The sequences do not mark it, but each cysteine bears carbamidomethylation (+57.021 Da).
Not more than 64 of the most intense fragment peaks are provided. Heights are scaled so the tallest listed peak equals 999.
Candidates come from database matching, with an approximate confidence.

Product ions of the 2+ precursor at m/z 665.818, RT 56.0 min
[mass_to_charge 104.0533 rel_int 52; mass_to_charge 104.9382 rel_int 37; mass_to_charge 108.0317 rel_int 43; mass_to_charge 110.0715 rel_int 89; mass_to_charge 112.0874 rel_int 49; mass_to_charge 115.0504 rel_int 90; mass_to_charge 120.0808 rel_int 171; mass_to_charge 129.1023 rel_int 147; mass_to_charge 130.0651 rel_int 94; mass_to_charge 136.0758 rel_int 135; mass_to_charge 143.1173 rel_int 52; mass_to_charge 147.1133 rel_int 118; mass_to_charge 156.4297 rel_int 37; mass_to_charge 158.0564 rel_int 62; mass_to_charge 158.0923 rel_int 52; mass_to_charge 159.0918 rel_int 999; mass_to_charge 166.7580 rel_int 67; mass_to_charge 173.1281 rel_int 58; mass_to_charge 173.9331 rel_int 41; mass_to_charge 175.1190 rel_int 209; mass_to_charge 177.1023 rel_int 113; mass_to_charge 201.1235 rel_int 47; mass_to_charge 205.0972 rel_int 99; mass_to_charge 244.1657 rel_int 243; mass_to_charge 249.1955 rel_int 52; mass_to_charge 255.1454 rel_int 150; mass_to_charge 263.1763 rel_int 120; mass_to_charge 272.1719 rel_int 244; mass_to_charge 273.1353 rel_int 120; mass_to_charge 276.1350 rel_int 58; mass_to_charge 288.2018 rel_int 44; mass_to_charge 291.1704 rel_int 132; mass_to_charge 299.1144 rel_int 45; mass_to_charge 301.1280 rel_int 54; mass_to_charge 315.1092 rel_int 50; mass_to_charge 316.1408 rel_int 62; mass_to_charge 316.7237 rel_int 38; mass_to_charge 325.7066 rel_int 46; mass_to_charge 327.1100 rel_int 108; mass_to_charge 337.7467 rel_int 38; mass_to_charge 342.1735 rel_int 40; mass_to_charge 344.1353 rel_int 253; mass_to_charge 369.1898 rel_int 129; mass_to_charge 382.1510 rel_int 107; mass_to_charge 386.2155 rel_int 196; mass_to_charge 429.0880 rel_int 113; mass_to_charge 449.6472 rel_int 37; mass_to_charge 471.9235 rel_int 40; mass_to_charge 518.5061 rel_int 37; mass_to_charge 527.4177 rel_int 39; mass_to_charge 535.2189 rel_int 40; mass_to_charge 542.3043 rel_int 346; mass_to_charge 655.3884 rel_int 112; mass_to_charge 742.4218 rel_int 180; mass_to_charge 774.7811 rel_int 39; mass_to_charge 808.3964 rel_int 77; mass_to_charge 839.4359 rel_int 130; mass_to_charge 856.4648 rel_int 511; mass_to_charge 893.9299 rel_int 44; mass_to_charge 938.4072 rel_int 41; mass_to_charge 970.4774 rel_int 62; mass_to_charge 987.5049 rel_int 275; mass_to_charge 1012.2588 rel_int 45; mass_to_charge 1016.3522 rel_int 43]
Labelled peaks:
y1	175.1190
y2	272.1719
y3	386.2155
y5	542.3043
y6	655.3884
y7	742.4218
y8	856.4648
y9	987.5049
b1	158.0564
b2	344.1353
y1-NH3	158.0923
y2-NH3	255.1454
y3-NH3	369.1898
y8-NH3	839.4359
y9-NH3	970.4774
b2-NH3	327.1100
a2	316.1408
internal SL-CO	173.1281
internal SL	201.1235
imm. M	104.0533
imm. R-NH3	112.0874
imm. W	159.0918
Interpretation: (carb)-NWMNSLGVNPR, probability 0.99
Modified residues: carbamylation on the N-terminus
Formula: C56H87N19O17S
Intensity explained: 58%
Backbone bonds with an ion: 9 of 10
Source protein: Plastin-2 (LCP1, P13796)
Order taken from the database: G7-V8

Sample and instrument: The sample under study is from Homo sapiens. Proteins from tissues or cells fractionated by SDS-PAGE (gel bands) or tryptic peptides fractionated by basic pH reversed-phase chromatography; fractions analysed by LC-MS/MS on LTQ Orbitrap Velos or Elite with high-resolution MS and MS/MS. Conditions of this sample: clinical group: histologically normal; time: adult; material: CD4+ T cells; extract: basic reversed-phase peptide fractionation; method: basic reversed-phase fractionation, LTQ Orbitrap Velos; fraction: 17. The protein sample was treated with trypsin for digestion. Precursors were fragmented using HCD.